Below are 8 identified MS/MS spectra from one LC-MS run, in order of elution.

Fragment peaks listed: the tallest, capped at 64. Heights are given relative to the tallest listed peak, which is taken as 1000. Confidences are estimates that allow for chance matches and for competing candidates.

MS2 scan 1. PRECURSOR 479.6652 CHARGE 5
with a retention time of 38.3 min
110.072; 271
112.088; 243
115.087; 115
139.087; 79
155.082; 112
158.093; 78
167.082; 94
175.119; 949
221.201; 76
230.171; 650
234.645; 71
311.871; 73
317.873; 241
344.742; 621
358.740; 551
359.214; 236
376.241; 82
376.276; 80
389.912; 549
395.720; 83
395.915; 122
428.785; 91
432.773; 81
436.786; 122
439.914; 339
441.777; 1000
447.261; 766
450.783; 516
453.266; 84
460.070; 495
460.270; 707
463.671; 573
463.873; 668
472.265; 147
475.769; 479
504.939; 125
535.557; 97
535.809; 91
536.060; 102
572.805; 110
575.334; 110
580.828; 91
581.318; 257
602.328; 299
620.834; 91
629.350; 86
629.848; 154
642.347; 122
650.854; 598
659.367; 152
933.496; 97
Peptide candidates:
1) (tmt)-EK(tmt)PS(ph)PPGGRPGLSQHRR, 90%
Share of listed intensity explained: 53% | Protein: Adhesion G protein-coupled receptor B2 (Adgrb2, Q8CGM1) | Species: Mus musculus
Ions assigned: 110.072 (immonium H); 112.088 (immonium R-17); 155.082 (int PG); 158.093 (y1-17); 175.119 (y1); 230.171 (tag ion); 234.645 (y3(2+)); 358.740 (b2(2+)); 359.214 (b1); 439.914 (y12(3+)); 441.777 (b4-98(2+)); 460.070 (parent-98(5+)); 460.270 (parent-98(5+) iso1); 472.265 (y13(3+)); 475.769 (y8(2+)); 602.328 (y11-17(2+)); 650.854 (y12-17(2+)); 659.367 (y12(2+)); 933.496 (y8-17)

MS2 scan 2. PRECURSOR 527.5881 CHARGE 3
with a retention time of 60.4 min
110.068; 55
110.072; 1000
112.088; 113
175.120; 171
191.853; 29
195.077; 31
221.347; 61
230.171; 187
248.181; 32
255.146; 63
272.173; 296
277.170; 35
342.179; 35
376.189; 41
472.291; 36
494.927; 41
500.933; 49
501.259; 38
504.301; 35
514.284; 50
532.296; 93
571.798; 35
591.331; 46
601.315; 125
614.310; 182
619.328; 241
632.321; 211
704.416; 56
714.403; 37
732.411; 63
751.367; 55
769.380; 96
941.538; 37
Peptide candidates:
1) (tmt)-SSQSLHC(cam)LS(ph)PR, 95%
Share of listed intensity explained: 80% | Protein: Copine-6 (Cpne6, Q9Z140) | Species: Mus musculus
Ions assigned: 110.072 (immonium H); 112.088 (immonium R-17); 175.120 (y1); 230.171 (tag ion); 255.146 (y2-17); 272.173 (y2); 376.189 (y6-98(2+)); 494.927 (parent-98(3+)); 504.301 (a3); 514.284 (b3-18); 532.296 (b3); 571.798 (b8(2+)); 591.331 (a4); 601.315 (b4-18); 614.310 (y5-98); 619.328 (b4); 704.416 (a5); 714.403 (b5-18); 732.411 (b5); 751.367 (y6-98)

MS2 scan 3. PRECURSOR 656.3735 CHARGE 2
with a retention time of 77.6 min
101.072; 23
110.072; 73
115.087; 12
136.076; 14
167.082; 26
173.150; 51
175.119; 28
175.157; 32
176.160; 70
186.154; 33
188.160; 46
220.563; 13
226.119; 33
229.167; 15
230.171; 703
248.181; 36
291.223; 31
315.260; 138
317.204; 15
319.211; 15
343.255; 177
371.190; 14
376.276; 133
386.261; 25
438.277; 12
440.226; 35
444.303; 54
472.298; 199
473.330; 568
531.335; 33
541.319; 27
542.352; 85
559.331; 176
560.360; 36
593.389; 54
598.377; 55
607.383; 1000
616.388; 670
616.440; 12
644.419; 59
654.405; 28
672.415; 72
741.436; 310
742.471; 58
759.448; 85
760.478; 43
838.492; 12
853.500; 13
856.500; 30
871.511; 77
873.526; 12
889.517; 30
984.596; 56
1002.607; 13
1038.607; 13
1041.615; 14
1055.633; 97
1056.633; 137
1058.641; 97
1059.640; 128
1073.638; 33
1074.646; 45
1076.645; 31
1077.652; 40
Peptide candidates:
1) (tmt)-LESLS(ph)PK(tmt), 99%
Share of listed intensity explained: 62% | Protein: Btk-PH-domain binding protein (Mllt1, Q9ERL0) | Species: Mus musculus
Ions assigned: 230.171 (tag ion); 315.260 (a1); 343.255 (b1); 376.276 (y1); 444.303 (a2); 472.298 (b2); 473.330 (y2); 531.335 (a3); 541.319 (b3-18); 542.352 (y3-98); 559.331 (b3); 607.383 (parent-98(2+)); 644.419 (a4); 654.405 (b4-18); 672.415 (b4); 741.436 (b5-98); 742.471 (y5-98); 838.492 (b6-98); 871.511 (y6-98)

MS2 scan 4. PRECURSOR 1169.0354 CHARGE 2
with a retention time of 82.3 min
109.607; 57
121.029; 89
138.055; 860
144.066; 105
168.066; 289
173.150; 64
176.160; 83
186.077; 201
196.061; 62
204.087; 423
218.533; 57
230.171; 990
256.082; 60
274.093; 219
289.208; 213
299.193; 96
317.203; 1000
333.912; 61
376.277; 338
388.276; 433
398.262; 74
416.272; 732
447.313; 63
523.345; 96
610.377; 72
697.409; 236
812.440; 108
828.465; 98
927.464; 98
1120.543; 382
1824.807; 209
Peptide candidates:
1) (tmt)-SVPTVDS(ph)GNEDDDSSFK(tmt), 90%
2) (tmt)-SVPT(ph)VDSGNEDDDSSFK(tmt), 5%
Too few site-determining ions to place the modification firmly.
Share of listed intensity explained: 57% | Protein: Eukaryotic translation initiation factor 5B (Eif5b, Q05D44) | Species: Mus musculus
Ions assigned for the first candidate: 230.171 (tag ion); 289.208 (a1); 317.203 (b1); 376.277 (y1); 388.276 (a2); 398.262 (b2-18); 416.272 (b2); 523.345 (y2); 610.377 (y3); 697.409 (y4); 812.440 (y5); 828.465 (b6); 927.464 (y6)

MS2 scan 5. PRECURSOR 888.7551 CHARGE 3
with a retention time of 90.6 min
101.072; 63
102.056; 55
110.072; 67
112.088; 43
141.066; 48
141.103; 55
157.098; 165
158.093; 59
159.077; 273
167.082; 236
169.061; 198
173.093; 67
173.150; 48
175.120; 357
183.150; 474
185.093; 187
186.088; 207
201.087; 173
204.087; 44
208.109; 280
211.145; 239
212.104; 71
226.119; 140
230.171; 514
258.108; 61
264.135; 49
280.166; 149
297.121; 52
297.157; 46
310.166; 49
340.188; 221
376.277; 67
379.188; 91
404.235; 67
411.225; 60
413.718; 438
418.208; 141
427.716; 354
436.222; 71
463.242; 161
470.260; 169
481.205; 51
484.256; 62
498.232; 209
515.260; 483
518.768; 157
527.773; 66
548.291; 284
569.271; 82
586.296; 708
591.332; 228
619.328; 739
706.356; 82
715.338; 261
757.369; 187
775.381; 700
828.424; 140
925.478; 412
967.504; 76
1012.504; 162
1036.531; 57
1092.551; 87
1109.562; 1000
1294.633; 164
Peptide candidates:
1) (tmt)-SSSGASS(ph)PLSAEGQPSPLEAPNER, 95%
Share of listed intensity explained: 77% | Protein: Kinesin-like protein KIF1A (Kif1a, P33173) | Species: Mus musculus
Ions assigned: 101.072 (immonium Q); 102.056 (immonium E); 112.088 (immonium R-17); 141.066 (int AS-18); 157.098 (int PS-28); 158.093 (y1-17); 159.077 (int AS); 167.082 (int PS-18); 173.093 (int AE-28); 175.120 (y1); 183.150 (int PL-28); 185.093 (int PS); 186.088 (int GQ); 201.087 (int AE); 211.145 (int PL); 212.104 (int PN); 226.119 (int QP); 230.171 (tag ion); 258.108 (int AEG); 340.188 (int PLE); 404.235 (b2); 411.225 (int PLEA); 418.208 (y3); 463.242 (y8(2+)); 498.232 (y4-17); 515.260 (y4); 548.291 (b4); 569.271 (y5-17); 586.296 (y5); 591.332 (a5); 619.328 (b5); 706.356 (b6); 715.338 (y6); 775.381 (b7-98); 828.424 (y7); 925.478 (y8); 1012.504 (y9); 1109.562 (y10); 1294.633 (y12)

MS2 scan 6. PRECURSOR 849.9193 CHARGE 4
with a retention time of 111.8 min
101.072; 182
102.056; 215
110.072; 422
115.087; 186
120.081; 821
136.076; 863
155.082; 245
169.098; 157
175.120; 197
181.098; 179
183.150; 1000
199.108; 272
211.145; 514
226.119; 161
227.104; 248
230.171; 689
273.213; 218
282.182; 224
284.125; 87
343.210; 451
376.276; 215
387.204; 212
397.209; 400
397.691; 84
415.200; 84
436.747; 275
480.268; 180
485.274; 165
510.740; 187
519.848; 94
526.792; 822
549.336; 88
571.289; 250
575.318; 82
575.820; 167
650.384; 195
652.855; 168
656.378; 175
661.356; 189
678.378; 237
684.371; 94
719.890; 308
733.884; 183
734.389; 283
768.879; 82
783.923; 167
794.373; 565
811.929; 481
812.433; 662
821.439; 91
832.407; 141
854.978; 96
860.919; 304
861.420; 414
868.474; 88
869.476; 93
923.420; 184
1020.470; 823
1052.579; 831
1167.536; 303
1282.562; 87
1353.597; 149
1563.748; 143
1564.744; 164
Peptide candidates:
1) (tmt)-YREPPPT(ph)PPGYVGIPIADFPEGPC(cam)HPAR, 99%
Share of listed intensity explained: 84% | Protein: Rap guanine nucleotide exchange factor 2 (Rapgef2, Q8CHG7) | Species: Mus musculus
Ions assigned: 102.056 (immonium E); 110.072 (immonium H); 120.081 (immonium F); 136.076 (immonium Y); 155.082 (int PG); 169.098 (int PA); 175.120 (y1); 183.150 (int IP-28); 199.108 (int EP-28); 211.145 (int IP); 227.104 (int EP); 230.171 (tag ion); 282.182 (int PIA); 284.125 (int PEG); 343.210 (y3); 397.209 (int PIAD); 397.691 (y7(2+)); 415.200 (int PPGY); 436.747 (b5(2+)); 480.268 (y4); 485.274 (b6(2+)); 510.740 (y9(2+)); 526.792 (b7-98(2+)); 549.336 (b2); 571.289 (int PPGYVG); 575.318 (b8-98(2+)); 650.384 (a3); 661.356 (b3-17); 678.378 (b3); 733.884 (b11-98(2+)); 734.389 (b11-98(2+) iso1); 794.373 (y7); 811.929 (b13-98(2+)); 812.433 (b13-98(2+) iso1); 832.407 (b12(2+)); 860.919 (b13(2+)); 861.420 (b13(2+) iso1); 868.474 (b14-98(2+)); 923.420 (y8); 1020.470 (y9); 1052.579 (b7-98); 1167.536 (y10); 1282.562 (y11); 1353.597 (y12); 1563.748 (y14); 1564.744 (b11)

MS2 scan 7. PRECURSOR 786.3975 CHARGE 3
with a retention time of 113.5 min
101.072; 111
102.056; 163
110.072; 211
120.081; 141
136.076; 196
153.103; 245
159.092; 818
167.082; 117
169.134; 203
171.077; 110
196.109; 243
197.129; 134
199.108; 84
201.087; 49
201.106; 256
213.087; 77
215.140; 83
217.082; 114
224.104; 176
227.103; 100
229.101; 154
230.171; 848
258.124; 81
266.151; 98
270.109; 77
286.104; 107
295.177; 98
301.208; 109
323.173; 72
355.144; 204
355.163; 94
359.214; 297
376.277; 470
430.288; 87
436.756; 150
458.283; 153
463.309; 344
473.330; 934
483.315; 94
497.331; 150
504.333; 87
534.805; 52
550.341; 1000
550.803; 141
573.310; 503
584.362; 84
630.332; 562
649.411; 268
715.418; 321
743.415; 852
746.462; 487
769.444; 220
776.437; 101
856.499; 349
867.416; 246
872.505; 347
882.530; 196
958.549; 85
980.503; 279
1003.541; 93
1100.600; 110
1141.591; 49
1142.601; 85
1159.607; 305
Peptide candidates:
1) (tmt)-EVDGLLTSDPMGS(ph)PVSSK(tmt), 99%
Share of listed intensity explained: 58% | Protein: Ataxin-2-like protein (Atxn2l, Q7TQH0) | Species: Mus musculus
Ions assigned: 102.056 (immonium E); 169.134 (int PV-28); 197.129 (int PV); 201.106 (int PM-28); 213.087 (int DP); 215.140 (int LT); 229.101 (int PM); 230.171 (tag ion); 359.214 (b1); 376.277 (y1); 430.288 (a2); 436.756 (y7-98(2+)); 458.283 (b2); 463.309 (y2); 550.341 (y3); 550.803 (y9-98(2+)); 573.310 (b3); 630.332 (b4); 649.411 (y4); 715.418 (a5); 743.415 (b5); 746.462 (y5); 856.499 (b6); 872.505 (y7-98); 1003.541 (y8-98); 1100.600 (y9-98); 1141.591 (b9-18); 1159.607 (b9)

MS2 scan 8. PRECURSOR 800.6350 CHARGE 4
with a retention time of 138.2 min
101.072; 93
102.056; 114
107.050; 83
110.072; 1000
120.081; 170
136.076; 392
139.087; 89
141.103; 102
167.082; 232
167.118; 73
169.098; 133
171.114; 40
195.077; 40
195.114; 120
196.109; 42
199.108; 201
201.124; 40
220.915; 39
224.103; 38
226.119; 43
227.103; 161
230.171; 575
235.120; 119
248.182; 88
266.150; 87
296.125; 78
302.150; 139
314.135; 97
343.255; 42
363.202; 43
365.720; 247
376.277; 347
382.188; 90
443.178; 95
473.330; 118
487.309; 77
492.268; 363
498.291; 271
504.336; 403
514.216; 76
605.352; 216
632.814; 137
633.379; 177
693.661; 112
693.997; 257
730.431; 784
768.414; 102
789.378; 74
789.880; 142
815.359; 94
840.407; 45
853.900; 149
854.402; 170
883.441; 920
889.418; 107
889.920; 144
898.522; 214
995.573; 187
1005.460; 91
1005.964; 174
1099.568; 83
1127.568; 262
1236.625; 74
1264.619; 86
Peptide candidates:
1) (tmt)-FDIYDPFHPTDEAYS(ph)PPPAPEQK(tmt), 90%
2) (tmt)-FDIYDPFHPTDEAY(ph)SPPPAPEQK(tmt), 5%
Too few site-determining ions to place the modification firmly.
Share of listed intensity explained: 85% | Protein: Splicing factor, arginine/serine-rich 19 (Scaf1, Q5U4C3) | Species: Mus musculus
Ions assigned for the first candidate: 101.072 (immonium Q); 102.056 (immonium E); 110.072 (immonium H); 120.081 (immonium F); 136.076 (immonium Y); 141.103 (int PA-28); 167.118 (int PP-28); 169.098 (int PA); 171.114 (int PT-28); 195.114 (int PP); 199.108 (int PT); 227.103 (int PE); 230.171 (tag ion); 235.120 (int HP); 266.150 (int PPA); 296.125 (int PTD-18); 314.135 (int PTD); 363.202 (int PPPA); 365.720 (y4(2+)); 376.277 (y1); 382.188 (int PFH); 443.178 (int PTDE); 487.309 (y2-17); 492.268 (b2); 498.291 (y7(2+)); 504.336 (y2); 514.216 (int PTDEA); 605.352 (b3); 632.814 (b8(2+)); 633.379 (y3); 730.431 (y4); 768.414 (b4); 789.378 (b11(2+)); 853.900 (b12(2+)); 854.402 (b12(2+) iso1); 883.441 (b5); 889.418 (b13(2+)); 889.920 (b13(2+) iso1); 898.522 (y6); 995.573 (y7); 1005.460 (b15-98(2+)); 1005.964 (b15-98(2+) iso1); 1099.568 (a7); 1127.568 (b7); 1236.625 (a8); 1264.619 (b8)

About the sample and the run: Sample source (organism): Mus musculus. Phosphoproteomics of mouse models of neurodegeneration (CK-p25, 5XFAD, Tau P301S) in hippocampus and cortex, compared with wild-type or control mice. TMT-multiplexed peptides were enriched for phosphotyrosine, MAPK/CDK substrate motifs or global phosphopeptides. Sample details: method: TMT labelled, phosphopeptide enrichment, LC-MS/MS. Peptides were generated by digestion with trypsin. Precursor fragmentation: HCD.